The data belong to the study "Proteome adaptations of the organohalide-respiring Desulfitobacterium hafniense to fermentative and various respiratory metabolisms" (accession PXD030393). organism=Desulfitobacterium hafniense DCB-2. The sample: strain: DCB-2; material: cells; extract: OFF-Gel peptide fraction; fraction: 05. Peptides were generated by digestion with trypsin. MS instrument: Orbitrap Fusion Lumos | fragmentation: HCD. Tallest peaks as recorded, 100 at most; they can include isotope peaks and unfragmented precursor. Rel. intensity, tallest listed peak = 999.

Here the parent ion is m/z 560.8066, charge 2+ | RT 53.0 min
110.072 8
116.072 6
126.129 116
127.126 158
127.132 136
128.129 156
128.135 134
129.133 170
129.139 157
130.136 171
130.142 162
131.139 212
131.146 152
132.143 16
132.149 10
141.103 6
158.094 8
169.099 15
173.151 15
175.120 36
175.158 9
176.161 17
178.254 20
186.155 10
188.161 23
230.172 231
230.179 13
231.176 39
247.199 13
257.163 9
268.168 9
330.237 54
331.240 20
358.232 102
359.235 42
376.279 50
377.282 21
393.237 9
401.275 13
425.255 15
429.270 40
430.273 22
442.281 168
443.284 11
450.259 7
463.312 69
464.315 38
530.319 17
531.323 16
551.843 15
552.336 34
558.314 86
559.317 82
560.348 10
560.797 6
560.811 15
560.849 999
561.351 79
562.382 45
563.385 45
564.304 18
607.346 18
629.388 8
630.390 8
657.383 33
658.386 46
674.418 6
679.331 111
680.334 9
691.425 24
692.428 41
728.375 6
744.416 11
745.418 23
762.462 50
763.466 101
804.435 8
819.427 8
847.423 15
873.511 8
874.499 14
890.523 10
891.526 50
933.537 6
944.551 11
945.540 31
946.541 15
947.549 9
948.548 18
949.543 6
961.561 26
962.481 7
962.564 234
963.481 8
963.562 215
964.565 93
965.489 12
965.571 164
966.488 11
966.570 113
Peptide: (+229.16)-YGNDPAVR (prob. 99%)
Formula: C46[13C]4H78N13[15N]O15
Calculated monoisotopic mass: 1119.5876 Da
Precursor mass error: +9.9 ppm
Share of listed intensity explained: 41%
Bond coverage: 6 of 7
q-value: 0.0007
From protein: Helicase domain protein (Dhaf_0637, B8FV56)
Location: 660-667
Organism: Desulfitobacterium hafniense
Neutral mass: 1119.599 Da
Order not fixed by the main ion series: P5-A6
Annotated peaks: [(230.172, "intact tag"), (131.139, "tag reporter"), (130.136, "tag reporter"), (129.133, "tag reporter"), (442.281, "y4"), (130.142, "tag reporter"), (127.126, "tag reporter"), (129.139, "tag reporter"), (128.129, "tag reporter"), (131.146, "tag reporter"), (127.132, "tag reporter"), (128.135, "tag reporter"), (126.129, "tag reporter"), (679.331, "b4"), (231.176, "intact tag iso1"), (175.120, "y1"), (564.304, "b3"), (132.143, "tag reporter iso1"), (847.423, "b6"), (425.255, "y4-NH3"), (443.284, "y4 iso1"), (132.149, "tag reporter iso1"), (680.334, "b4 iso1"), (257.163, "y2-NH3"), (393.237, "b1"), (819.427, "a6"), (158.094, "y1-NH3"), (450.259, "b2"), (728.375, "y7")]